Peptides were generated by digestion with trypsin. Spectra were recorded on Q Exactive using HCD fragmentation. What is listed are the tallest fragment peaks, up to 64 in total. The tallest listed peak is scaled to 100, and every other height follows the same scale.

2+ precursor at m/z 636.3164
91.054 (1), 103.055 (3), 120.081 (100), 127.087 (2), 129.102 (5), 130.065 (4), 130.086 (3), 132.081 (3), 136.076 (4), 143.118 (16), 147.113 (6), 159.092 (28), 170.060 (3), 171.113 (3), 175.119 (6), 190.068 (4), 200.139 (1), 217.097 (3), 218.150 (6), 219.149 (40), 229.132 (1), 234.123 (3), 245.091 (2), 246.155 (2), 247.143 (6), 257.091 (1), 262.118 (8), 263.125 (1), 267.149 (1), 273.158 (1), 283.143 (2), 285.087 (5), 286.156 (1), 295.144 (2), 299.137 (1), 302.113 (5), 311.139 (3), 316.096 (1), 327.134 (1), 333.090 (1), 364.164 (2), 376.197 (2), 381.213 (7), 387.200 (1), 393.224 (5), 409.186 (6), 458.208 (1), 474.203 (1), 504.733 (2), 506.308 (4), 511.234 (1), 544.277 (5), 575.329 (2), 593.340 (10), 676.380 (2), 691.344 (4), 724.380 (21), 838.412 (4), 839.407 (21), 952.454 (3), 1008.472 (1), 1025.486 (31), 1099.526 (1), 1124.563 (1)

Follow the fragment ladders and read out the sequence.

Charge 2+ and m/z 636.3164 put the neutral mass of the precursor at 1270.618 Da.

Start at 19.018 (water plus a proton) and follow the y series from the C-terminus:
y1 175.119: +156.101 = R
y2 246.155: +71.036 = A
y3 393.224: +147.069 = F
y4 506.308: +113.084 = L/I
y5 593.340: +87.032 = S
y6 724.380: +131.040 = M
y7 839.407: +115.027 = D
y8 1025.486: +186.079 = W
y9 1124.563: +99.077 = V
Taking the last y ion from MH+ leaves 147.06 = F

Peptide: FVWDMSLFAR | calculated mass: 1270.617 Da. These steps cannot tell L from I.

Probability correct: 99%
Ions assigned:
y1: 175.119
y2: 246.155
y3: 393.224
y4: 506.308
y5: 593.340
y6: 724.380
y7: 839.407
y8: 1025.486
y9: 1124.563
b2: 247.143
y3-NH3: 376.197
y5-H2O: 575.329
y8-NH3++: 504.733
b2-H2O: 229.132
b8-H2O: 1008.472
a2: 219.149
int. VW: 286.156
int. WD: 302.113
immonium F: 120.081
immonium W: 159.092
Likely also present: GLFNFFYYAK (2+, m/z 635.32): y1 147.113, b2 171.113, y2 218.150, y3 381.213, y4 544.277, y5 691.344, y6 838.412, y7 952.454, y8 1099.526